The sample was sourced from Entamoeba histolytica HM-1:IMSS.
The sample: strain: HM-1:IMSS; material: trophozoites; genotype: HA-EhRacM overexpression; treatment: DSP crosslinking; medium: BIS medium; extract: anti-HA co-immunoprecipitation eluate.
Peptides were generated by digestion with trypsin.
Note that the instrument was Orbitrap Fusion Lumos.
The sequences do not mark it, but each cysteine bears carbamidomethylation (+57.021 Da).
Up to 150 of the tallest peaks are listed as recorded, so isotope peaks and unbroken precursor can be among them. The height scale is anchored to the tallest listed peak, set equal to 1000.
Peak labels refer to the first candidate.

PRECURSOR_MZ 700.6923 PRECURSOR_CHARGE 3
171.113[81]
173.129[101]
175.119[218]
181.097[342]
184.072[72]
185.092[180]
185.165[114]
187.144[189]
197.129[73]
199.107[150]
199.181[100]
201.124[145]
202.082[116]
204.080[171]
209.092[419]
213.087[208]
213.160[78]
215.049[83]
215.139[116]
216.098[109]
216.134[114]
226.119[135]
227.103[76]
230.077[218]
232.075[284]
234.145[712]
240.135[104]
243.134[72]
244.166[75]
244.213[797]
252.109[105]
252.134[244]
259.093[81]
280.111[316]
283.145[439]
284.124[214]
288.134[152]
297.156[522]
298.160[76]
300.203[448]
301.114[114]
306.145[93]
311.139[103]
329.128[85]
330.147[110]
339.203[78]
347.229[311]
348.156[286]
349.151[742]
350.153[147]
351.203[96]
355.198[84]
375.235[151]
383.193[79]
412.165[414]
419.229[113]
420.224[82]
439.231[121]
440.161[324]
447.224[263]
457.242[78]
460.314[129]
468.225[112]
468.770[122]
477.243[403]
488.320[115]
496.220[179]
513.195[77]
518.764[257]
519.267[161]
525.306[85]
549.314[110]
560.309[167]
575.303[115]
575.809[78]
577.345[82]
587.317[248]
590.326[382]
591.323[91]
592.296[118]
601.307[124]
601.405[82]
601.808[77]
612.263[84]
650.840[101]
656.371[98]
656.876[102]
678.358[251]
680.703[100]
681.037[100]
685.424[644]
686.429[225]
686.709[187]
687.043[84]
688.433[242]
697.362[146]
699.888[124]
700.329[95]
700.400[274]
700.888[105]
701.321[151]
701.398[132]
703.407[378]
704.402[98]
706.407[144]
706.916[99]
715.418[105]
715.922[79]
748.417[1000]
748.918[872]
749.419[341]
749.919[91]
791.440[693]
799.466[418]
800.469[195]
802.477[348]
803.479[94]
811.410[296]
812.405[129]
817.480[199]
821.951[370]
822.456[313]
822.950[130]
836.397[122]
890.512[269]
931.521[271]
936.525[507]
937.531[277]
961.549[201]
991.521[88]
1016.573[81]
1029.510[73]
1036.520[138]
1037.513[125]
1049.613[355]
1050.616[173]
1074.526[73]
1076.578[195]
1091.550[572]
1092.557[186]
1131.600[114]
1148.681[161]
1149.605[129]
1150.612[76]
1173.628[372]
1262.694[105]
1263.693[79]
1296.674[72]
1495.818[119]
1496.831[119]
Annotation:
199.107: a2
209.092: b2-H2O
216.134: y2-H2O
227.103: b2
234.145: y2
329.128: internal-PAC
330.147: internal-PSY-H2O
339.203: internal-PQI
347.229: y3
348.156: internal-PSY
440.161: b4-H2O
447.224: internal-PSYV
460.314: y4
468.770: y8^2+
525.306: y9^2+
560.309: internal-PSYVL
656.371: y11^2+
656.876: y11^2+ isotope
685.424: y6
686.429: y6 isotope
697.362: internal-PSYVLH
748.417: y13^2+
748.918: y13^2+ isotope
749.419: y13^2+ 2nd isotope
749.919: y13^2+ 3rd isotope
799.466: y7
800.469: y7 isotope
821.951: y14^2+
822.456: y14^2+ isotope
822.950: y14^2+ 2nd isotope
936.525: y8
937.531: y8 isotope
1049.613: y9
1050.616: y9 isotope
1148.681: y10
1495.818: y13
1496.831: y13 isotope
Putative peptide: EPACFPSYVLHNPQIISK
Conf.: 0.99
Formula: C96H146N24O27S
Theoretical neutral mass: 2099.0510 Da
Error: +1.9 ppm
Intensity explained: 33%
Backbone bonds with an ion: 12 of 17
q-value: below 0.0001
Protein's organism: Entamoeba histolytica
Order not shown by the fragments: E1-P2, A3-C4, P6-S7, P13-Q14, S17-K18